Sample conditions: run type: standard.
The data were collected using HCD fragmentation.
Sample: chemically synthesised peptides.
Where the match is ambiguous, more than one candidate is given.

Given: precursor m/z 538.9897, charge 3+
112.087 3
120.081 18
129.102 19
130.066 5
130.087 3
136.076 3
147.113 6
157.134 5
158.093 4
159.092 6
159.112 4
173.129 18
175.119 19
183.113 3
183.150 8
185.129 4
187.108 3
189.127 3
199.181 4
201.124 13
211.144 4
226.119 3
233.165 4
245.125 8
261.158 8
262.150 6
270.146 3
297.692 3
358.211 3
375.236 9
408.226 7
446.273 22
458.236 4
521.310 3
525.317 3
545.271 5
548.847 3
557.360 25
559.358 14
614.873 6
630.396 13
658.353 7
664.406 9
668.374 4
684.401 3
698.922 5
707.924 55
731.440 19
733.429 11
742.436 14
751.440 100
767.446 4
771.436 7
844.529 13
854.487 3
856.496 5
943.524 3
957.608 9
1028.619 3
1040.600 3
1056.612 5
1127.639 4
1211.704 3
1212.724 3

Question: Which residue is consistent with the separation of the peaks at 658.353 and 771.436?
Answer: Gap: 113.083 | Match: leucine or isoleucine (L/I) | Residue mass: 113.084

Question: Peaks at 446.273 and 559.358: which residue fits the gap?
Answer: The separation is 113.085, consistent with leucine or isoleucine (L/I) at residue mass 113.084.

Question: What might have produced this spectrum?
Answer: ISSVDRILTALAISR
ID confidence: confident, 99%

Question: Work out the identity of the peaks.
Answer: immonium R-NH3 = 112.09 | int(AL-CO) = 157.13 | y1-NH3 = 158.09 | int(SV-CO) = 159.11 | a2 = 173.13 | y1 = 175.12 | b2-H2O = 183.11 | int(AL) = 185.13 | int(SV) = 187.11 | b2 = 201.12 | y2-NH3 = 245.13 | y2 = 262.15 | b3-H2O = 270.15 | y3-NH3 = 358.21 | y3 = 375.24 | y4 = 446.27 | int(SVDR) = 458.24 | y10-NH3^2 = 548.85 | y10^2 = 557.36 | y5 = 559.36 | y11^2 = 614.87 | y6 = 630.40 | b6 = 658.35 | y12^2 = 664.41 | y13-H2O^2 = 698.92 | y13^2 = 707.92 | y7 = 731.44 | y14-H2O^2 = 742.44 | y14^2 = 751.44 | b7 = 771.44 | y8 = 844.53 | y9 = 957.61 | b10 = 1056.61 | y11-NH3 = 1211.70